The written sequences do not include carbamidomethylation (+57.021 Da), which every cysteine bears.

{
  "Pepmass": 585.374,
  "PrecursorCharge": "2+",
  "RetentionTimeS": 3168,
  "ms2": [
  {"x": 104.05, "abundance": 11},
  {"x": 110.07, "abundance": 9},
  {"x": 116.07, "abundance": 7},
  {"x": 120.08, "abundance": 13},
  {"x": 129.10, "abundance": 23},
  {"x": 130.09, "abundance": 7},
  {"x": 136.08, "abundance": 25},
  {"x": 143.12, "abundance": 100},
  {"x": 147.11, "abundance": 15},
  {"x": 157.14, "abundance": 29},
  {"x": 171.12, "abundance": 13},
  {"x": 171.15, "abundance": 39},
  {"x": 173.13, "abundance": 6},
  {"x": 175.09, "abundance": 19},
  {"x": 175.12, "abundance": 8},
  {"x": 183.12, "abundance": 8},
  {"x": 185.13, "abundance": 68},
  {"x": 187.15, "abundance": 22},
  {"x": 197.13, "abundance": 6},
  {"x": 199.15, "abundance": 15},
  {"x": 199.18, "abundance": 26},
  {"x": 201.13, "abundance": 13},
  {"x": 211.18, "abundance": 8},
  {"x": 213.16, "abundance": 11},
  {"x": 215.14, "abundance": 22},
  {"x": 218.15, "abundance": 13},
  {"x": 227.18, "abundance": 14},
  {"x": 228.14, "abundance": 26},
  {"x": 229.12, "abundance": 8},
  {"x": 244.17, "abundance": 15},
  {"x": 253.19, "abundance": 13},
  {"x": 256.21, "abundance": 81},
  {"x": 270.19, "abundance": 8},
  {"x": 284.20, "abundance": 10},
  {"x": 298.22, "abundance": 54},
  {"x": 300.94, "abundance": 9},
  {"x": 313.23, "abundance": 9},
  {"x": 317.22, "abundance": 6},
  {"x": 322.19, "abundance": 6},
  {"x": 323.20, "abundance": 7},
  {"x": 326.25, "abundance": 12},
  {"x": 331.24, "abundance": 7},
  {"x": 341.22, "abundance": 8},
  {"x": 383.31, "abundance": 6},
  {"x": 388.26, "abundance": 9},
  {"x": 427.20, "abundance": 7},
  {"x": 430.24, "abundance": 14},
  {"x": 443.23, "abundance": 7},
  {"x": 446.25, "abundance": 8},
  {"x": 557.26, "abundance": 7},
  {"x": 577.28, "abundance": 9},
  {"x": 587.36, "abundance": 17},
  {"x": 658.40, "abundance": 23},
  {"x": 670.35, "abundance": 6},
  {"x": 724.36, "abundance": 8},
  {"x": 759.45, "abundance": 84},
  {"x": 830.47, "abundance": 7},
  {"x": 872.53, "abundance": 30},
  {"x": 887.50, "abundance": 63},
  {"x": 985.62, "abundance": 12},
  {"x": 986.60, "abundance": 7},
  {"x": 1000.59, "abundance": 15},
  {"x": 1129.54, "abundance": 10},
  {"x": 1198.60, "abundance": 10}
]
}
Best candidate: LALITAAQAVAK - high
PTMs: none; Molecular formula: C53H96N14O15; Backbone bonds with an ion: 9 of 11; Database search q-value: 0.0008; Taxon: Brochothrix thermosphacta; Residues whose order the peaks leave open: L1-A2, A7-Q8
Ion assignments:
m/z 147.11: y1
m/z 218.15: y2
m/z 317.22: y3
m/z 388.26: y4
m/z 587.36: y6
m/z 658.40: y7
m/z 759.45: y8
m/z 872.53: y9
m/z 985.62: y10
m/z 185.13: b2
m/z 298.22: b3
m/z 129.10: y1-18
m/z 130.09: y1-17
m/z 201.13: y2-17
m/z 157.14: a2

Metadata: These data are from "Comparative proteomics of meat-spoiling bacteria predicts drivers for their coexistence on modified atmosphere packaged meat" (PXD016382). Experimental condition: material: bacterial cells; medium: meat simulation medium; time: exponential growth phase. Enzyme: trypsin. Which instrument and fragmentation? Q Exactive HF-X and HCD.